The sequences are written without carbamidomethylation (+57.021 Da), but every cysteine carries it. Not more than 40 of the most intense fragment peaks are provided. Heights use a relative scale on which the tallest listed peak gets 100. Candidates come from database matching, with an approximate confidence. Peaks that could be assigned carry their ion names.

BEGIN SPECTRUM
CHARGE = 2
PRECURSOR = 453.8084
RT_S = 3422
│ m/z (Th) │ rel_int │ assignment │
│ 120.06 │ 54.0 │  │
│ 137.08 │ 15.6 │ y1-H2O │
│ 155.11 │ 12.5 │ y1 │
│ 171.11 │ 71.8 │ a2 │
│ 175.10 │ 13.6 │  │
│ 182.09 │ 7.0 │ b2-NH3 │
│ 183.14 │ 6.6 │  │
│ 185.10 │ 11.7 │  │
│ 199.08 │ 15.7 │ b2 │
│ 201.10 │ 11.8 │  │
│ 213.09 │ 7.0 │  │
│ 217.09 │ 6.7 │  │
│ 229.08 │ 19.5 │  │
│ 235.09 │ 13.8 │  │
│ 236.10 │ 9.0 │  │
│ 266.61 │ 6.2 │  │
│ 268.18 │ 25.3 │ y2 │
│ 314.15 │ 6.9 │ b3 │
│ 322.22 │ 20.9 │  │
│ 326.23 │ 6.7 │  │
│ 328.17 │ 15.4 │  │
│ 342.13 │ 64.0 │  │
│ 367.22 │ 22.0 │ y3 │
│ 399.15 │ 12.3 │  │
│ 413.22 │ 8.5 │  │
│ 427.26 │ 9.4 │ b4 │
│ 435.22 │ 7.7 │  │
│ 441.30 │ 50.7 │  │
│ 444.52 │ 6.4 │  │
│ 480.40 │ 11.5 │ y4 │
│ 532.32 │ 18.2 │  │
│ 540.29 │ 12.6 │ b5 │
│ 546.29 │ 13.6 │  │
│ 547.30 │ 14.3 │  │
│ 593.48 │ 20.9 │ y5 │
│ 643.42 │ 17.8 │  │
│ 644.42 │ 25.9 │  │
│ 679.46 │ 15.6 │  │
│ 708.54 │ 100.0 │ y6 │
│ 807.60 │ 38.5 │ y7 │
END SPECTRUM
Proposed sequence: VVDLLVIK[+8.0142]
Assignment confidence: near certain
Runners-up: nothing close
Protein's organism: Homo sapiens
Precursor neutral mass: 905.602 Da
Residues whose order the peaks leave open: none

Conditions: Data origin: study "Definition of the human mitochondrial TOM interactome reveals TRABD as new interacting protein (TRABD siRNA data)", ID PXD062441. Sample source (organism): Homo sapiens. Protease for the digest: trypsin. For these measurements the instrument was Orbitrap Ascend and fragmentation was done by HCD. Fragment tolerance: 0.5 m/z.